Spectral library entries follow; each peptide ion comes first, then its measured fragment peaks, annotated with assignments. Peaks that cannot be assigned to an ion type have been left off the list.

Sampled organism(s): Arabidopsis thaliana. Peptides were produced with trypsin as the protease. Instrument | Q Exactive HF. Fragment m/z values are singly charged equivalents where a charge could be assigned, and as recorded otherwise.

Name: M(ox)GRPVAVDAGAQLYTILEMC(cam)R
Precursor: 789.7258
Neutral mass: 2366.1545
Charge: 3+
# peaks
175.119 7 [y1]
197.128 3 [int PV]
200.103 7 [int AQ]
214.155 3 [int QL-CO]
242.149 4 [int QL]
244.093 4 [int DAG]
247.108 2 [int YT-H2O]
249.159 3 [int LY-CO]
257.125 7 [int GAQ]
265.119 3 [int YT]
268.165 3 [int PVA]
277.154 2 [int LY]
315.130 3 [int DAGA]
318.123 2 [y2-NH3]
328.160 3 [int AGAQ]
335.149 10 [y2]
360.192 7 [int LYT-H2O]
361.165 3 [b3]
378.202 3 [int LYT]
466.190 23 [y3]
557.288 5 [b5]
595.231 42 [y4]
628.324 16 [b6]
708.317 63 [y5]
727.392 21 [b7]
821.402 37 [y6]
842.418 50 [b8]
913.456 44 [b9]
922.449 72 [y7]
952.467 6 [b10-H2O]
970.477 100 [b10]
1013.515 4 [a11]
1023.508 3 [b11-H2O]
1041.514 78 [b11]
1067.505 6 [y8-H2O]
1068.493 10 [y8-NH3]
1085.512 99 [y8]
1105.581 3 [b12-CH4SO]
1141.572 3 [a12]
1151.557 6 [b12-H2O]
1169.572 75 [b12]
1180.578 3 [y9-H2O]
1198.597 36 [y9]
1282.656 50 [b13]
1308.637 5 [y10-H2O]
1326.652 11 [y10]
1445.716 5 [b14]
1528.757 21 [b15-H2O]
1546.770 8 [b15]
Certainty: 99%

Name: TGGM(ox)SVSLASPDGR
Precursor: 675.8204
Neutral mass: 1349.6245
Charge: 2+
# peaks
131.081 6 [a2]
159.077 7 [b2]
175.119 11 [y1]
216.098 15 [b3]
232.140 26 [y2]
363.132 17 [b4]
432.153 7 [b5-H2O]
444.219 26 [y4]
450.165 5 [b5]
602.289 40 [y6]
666.814 8 [parent-H2O^2]
715.374 26 [y7]
802.404 100 [y8]
901.474 20 [y9]
988.507 31 [y10]
Certainty: 99%

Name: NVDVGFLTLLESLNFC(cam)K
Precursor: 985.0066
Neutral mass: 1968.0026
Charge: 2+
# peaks
147.113 4 [y1]
186.124 63 [a2]
187.107 5 [int VD-CO]
197.092 5 [b2-NH3]
214.118 70 [b2]
215.102 5 [int VD]
272.124 7 [int DVG]
304.166 4 [int VGF]
307.143 24 [y2]
311.135 3 [b3-H2O]
312.119 9 [b3-NH3]
329.145 100 [b3]
400.220 11 [a4]
428.213 15 [b4]
454.211 18 [y3]
468.206 4 [b5-NH3]
485.236 17 [b5]
551.228 5 [y4-NH3]
568.254 36 [y4]
604.311 6 [y10-NH3^2]
615.282 10 [b6-NH3]
632.305 23 [b6]
681.339 18 [y5]
745.392 13 [b7]
768.370 44 [y6]
828.427 7 [b8-H2O]
829.416 6 [b8-NH3]
846.436 10 [b8]
879.401 4 [y7-H2O]
880.391 3 [y7-NH3]
897.413 43 [y7]
941.508 8 [b9-H2O]
1010.496 60 [y8]
1123.581 39 [y9]
1206.607 6 [y10-H2O]
1224.628 83 [y10]
1337.712 57 [y11]
1484.776 29 [y12]
1523.803 3 [y13-H2O]
1524.772 3 [y13-NH3]
1541.800 95 [y13]
1640.880 17 [y14]
1755.896 29 [y15]
Certainty: 99%

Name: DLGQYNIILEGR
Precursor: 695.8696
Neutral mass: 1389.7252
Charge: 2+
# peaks
101.071 14 [Imm-Q]
136.076 40 [Imm-Y]
175.120 15 [y1]
186.088 26 [int GQ]
201.124 100 [a2]
228.134 11 [int NI]
229.118 56 [b2]
232.140 31 [y2]
278.113 6 [int YN]
286.139 34 [b3]
299.170 7 [int LGQ]
361.183 24 [y3]
414.198 15 [b4]
474.268 42 [y4]
544.301 7 [y9-H2O^2]
577.264 8 [b5]
587.352 70 [y5]
700.434 24 [y6]
814.480 65 [y7]
977.544 98 [y8]
1105.599 8 [y9]
1145.597 8 [y10-NH3]
1162.621 43 [y10]
Certainty: 99%

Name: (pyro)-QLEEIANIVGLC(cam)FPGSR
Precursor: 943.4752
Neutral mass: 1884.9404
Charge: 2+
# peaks
175.119 6 [y1]
197.129 5 [a2]
225.124 8 [b2]
241.081 11 [int EE-H2O]
259.092 28 [int EE]
299.171 8 [int IAN]
319.170 2 [y3]
326.171 5 [a3]
354.165 31 [b3]
372.177 3 [int LEE]
399.197 5 [y4-NH3]
416.225 45 [y4]
428.214 2 [int EIAN]
465.196 5 [b4-H2O]
483.209 76 [b4]
563.293 21 [y5]
568.297 19 [a5]
578.281 7 [b5-H2O]
596.293 58 [b5]
649.321 4 [b6-H2O]
667.330 36 [b6]
723.324 35 [y6]
781.371 12 [b7]
836.407 16 [y7]
893.430 80 [y8]
894.452 74 [b8]
992.498 100 [y9]
1105.581 22 [y10]
1219.624 41 [y11]
1273.644 5 [y12-NH3]
1290.663 47 [y12]
1403.744 5 [y13]
Certainty: 99%